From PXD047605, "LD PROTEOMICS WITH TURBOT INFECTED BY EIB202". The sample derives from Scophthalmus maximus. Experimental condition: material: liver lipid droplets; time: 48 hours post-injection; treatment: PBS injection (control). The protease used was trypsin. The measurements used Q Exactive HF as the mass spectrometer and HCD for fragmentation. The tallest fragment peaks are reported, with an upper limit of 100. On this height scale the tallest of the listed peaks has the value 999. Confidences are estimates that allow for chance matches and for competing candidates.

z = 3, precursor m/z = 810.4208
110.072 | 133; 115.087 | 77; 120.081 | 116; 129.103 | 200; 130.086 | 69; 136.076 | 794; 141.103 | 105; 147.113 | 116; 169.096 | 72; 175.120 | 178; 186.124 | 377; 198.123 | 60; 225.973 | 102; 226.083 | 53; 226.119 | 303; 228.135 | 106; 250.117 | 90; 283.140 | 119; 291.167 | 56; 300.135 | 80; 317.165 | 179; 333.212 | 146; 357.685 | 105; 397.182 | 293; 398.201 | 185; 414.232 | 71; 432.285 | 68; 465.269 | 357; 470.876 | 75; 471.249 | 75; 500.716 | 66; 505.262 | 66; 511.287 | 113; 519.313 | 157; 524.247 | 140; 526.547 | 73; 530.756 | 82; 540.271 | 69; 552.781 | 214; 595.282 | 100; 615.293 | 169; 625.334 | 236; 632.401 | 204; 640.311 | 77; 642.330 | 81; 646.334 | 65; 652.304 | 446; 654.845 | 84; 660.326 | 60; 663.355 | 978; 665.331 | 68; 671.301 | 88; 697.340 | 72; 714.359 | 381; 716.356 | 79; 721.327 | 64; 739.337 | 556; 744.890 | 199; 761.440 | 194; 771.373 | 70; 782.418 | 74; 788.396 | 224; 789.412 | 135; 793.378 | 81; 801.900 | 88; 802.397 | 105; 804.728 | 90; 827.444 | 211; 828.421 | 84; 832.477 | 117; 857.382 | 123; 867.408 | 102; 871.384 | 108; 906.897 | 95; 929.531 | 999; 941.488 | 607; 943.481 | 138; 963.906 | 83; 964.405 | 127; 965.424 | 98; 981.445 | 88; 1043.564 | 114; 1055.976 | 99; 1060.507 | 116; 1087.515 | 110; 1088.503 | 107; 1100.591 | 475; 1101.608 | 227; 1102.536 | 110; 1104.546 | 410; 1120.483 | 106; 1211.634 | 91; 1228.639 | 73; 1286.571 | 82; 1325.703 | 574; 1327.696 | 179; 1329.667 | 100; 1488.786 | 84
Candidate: (+57.02)-KMPSNVINYPQGNPAELSVSVK, probability 0.70; else K(+57.02)MPSNVINYPQGNPAELSVSVK, probability 0.15
Peak identities, taking the likeliest candidate:
mz,ion
129.103,y1-H2O
130.086,y1-NH3
136.076,imm(Y)
141.103,PA-CO internal
147.113,y1
169.096,PA internal
186.124,b1
198.123,PQ-CO internal
226.119,PQ internal
228.135,IN internal
283.140,PQG internal
300.135,b2-NH3
317.165,b2
333.212,y3
357.685,b6(2+)
397.182,PQGN internal
398.201,PSNV internal
414.232,b7(2+)
432.285,y4
465.269,y9(2+)
471.249,b8(2+)
511.287,PSNVI internal
519.313,y5
552.781,b9(2+)
615.293,b5
625.334,PSNVIN internal
632.401,y6
654.845,y13-NH3(2+)
663.355,y13(2+)
665.331,b11(2+)
697.340,b6-NH3
714.359,b6
744.890,y14(2+)
761.440,y7
801.900,y15(2+)
802.397,y15(2+) isotope
827.444,b7
832.477,y8
929.531,y9
941.488,b8
1043.564,y10
1087.515,b9-NH3
1100.591,y11
1104.546,b9
1211.634,y12-NH3
1228.639,y12
1325.703,y13
1329.667,b11
1488.786,y14